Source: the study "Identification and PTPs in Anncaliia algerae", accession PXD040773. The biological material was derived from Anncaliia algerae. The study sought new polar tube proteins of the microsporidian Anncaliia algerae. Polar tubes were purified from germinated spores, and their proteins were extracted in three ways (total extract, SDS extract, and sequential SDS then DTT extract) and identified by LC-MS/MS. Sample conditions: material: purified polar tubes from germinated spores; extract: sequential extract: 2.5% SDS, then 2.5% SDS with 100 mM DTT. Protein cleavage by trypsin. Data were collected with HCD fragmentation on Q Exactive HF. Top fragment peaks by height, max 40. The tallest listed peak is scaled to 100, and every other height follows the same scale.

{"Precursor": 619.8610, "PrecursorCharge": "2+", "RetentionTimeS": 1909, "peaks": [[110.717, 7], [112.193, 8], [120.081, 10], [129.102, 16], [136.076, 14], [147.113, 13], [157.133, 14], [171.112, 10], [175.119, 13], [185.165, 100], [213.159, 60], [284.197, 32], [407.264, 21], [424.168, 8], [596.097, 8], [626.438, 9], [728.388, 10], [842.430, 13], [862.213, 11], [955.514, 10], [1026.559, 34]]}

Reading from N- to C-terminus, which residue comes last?
Lysine, i.e. K.

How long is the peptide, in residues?
11 residues in total.

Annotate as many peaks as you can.
120.081 imm F | 129.102 y1-18 | 136.076 imm Y | 147.113 y1 | 171.112 internal VA | 185.165 a2 | 213.159 b2 | 284.197 b3 | 407.264 y3 | 728.388 y6 | 842.430 y7 | 955.514 y8 | 1026.559 y9

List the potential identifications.
IVALNASYFLK - 99%